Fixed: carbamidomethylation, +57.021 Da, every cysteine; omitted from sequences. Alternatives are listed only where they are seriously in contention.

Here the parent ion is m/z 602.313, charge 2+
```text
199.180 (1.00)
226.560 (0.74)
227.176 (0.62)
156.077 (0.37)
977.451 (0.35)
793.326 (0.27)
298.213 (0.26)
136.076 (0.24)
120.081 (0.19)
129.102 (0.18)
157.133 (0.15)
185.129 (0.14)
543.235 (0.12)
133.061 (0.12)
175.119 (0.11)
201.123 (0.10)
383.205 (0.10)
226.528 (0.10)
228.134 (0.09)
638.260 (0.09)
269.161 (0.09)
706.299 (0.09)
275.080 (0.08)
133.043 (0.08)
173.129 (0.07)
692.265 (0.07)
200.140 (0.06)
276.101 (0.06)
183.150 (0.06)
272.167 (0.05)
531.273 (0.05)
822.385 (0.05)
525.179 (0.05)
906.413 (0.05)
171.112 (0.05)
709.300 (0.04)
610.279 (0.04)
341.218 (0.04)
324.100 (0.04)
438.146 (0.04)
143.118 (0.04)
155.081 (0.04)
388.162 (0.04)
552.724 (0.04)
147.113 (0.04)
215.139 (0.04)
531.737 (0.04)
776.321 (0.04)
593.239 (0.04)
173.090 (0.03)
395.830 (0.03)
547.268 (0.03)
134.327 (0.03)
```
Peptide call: LIALSYCNIH (very strong)
Modifications: only the fixed ones
Theoretical neutral mass: 1202.6118 Da
Bonds covered: 8 of 9
From protein: Neelaredoxin (CBS1_00150, A0ABX5QUM1)
Position in protein: 96-105
Organism: Fervidobacterium changbaicum
Specificity: one end was not made by the enzyme
Residues whose order the peaks leave open: none
Annotation:
133.043 immonium C(cam)
136.076 immonium Y
156.077 y_1
157.133 int IA-CO
173.129 int LS-CO
185.129 int IA
199.180 a_2
200.140 int NI-CO
201.123 int LS
227.176 b_2
228.134 int NI
269.161 y_2
275.080 int CN
298.213 b_3
324.100 int YC
383.205 y_3
388.162 y_6-H2O(2+)
438.146 int YCN
525.179 int SYCN
543.235 y_4
706.299 y_5
793.326 y_6
906.413 y_7
977.451 y_8

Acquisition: Taxon: Fervidobacterium changbaicum. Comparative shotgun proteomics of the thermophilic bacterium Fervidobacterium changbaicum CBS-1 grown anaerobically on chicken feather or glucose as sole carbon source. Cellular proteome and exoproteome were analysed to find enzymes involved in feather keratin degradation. Conditions of this sample: strain: CBS-1; genome: CP026721. The sample was digested using trypsin. The instrument used was Orbitrap Exploris 480.